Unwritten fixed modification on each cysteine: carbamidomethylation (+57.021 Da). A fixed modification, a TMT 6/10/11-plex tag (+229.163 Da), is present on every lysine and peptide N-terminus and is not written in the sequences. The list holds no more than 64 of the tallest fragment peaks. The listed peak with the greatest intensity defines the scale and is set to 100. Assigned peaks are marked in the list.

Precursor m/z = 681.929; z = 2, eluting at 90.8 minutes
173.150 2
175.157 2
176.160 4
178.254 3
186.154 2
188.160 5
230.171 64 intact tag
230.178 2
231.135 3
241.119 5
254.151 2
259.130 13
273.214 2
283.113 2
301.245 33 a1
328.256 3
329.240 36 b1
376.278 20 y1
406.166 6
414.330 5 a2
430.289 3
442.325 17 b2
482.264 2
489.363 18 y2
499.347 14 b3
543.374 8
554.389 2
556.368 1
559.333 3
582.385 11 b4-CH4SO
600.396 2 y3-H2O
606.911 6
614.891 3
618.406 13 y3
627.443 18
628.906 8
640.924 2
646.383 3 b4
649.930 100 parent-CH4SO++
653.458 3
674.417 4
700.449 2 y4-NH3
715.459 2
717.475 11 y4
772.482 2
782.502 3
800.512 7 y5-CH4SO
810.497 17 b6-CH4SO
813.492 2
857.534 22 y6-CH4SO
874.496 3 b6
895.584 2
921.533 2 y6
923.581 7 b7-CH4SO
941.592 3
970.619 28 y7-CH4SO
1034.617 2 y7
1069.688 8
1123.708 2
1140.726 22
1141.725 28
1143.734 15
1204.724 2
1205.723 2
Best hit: VLGM(ox)VELK
Confidence: near certain, 99%
Could also be: -
PTMs: oxidation on M4; Intensity explained: 68%; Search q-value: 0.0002; From protein: Transcriptional regulator, XRE family (Dhaf_1407, B8FNT8); Organism: Desulfitobacterium hafniense; Measured neutral mass: 1361.843 Da; Order taken from the database: none

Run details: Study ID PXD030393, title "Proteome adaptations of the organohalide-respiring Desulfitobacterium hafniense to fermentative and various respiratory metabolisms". The sample was obtained from Desulfitobacterium hafniense DCB-2. Cleavage enzyme: trypsin. Peptides were fragmented with HCD and the spectra were recorded on Orbitrap Fusion Lumos.